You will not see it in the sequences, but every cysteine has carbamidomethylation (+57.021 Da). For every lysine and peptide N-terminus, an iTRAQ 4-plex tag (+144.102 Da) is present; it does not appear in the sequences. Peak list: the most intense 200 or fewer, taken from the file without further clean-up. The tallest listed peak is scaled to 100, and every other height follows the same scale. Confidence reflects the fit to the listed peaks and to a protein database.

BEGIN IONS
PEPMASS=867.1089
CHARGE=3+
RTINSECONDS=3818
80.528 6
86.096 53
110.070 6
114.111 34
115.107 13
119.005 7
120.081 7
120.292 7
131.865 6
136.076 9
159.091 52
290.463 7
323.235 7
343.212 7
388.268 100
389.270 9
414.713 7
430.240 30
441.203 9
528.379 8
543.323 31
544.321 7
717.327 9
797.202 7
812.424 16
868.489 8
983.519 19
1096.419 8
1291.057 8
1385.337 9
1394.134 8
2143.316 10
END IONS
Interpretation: GLDIPEVDWIVQYDPPDDPK
Confidence: probable
PTMs: only the fixed ones
Molecular formula: C114[13C]6H179N25[15N]2O37
Calculated mass: 2598.3097 Da
Share of listed intensity explained: 70%
Bond coverage: 5 of 19
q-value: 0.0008
Neutral mass: 2598.305 Da
Identified fragments: 86.096 imm L/I, 114.111 tag reporter, 115.107 tag reporter, 136.076 imm Y, 159.091 imm W, 388.268 y2+, 389.270 y2+ isotope, 430.240 b3+, 543.323 b4+, 812.424 y6+, 983.519 b8+

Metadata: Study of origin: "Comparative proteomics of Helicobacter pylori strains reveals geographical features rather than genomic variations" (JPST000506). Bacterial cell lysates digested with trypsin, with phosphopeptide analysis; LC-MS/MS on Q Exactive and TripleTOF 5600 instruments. The sample: organism: Helicobacter pylori. Protease: trypsin.